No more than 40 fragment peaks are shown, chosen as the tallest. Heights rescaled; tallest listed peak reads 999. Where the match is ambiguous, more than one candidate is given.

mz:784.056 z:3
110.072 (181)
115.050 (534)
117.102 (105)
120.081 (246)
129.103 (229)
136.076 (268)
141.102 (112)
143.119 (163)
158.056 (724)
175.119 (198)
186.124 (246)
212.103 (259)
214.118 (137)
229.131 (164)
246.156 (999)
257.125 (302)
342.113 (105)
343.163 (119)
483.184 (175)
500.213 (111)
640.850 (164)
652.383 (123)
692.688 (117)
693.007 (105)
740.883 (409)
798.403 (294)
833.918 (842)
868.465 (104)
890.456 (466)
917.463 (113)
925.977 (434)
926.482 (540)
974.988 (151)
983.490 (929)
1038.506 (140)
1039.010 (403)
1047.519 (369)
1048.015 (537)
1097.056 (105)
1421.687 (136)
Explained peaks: 175.119 = y1 +R, 246.156 = y2 +A, 640.850 = y11^2+, 740.883 = y13^2+ +AE, 798.403 = y14^2+ +D, 833.918 = y15^2+ +A, 890.456 = y16^2+ +I, 925.977 = y17^2+ +A, 983.490 = y18^2+ +D, 1047.519 = y19^2+ +Q, 1097.056 = y20^2+ +V, 158.056 = b1 +[Carbamyl]-N, 257.125 = b2 +V, 500.213 = b4 +QD, 917.463 = y17-NH3^2+, 974.988 = y18-NH3^2+, 1038.506 = y19-H2O^2+, 1039.010 = y19-NH3^2+, 483.184 = b4-NH3, 229.131 = a2, 343.163 = internal VQD, 110.072 = H immonium, 926.482 = y17^2+ isotope, 1048.015 = y19^2+ isotope
Candidate sequences:
1) [Carbamyl]-NVQDAIADAEQRGEHALKDAR, probability 80%

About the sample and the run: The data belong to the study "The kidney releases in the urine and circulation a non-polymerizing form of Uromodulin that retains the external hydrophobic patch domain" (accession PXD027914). The sample material stems from Homo sapiens. Experimental condition: material: urine; method: Orbitrap Exploris 480, FAIMS 3 compensation voltages, 180 min gradient. The digesting enzyme was trypsin. Frag. method: HCD.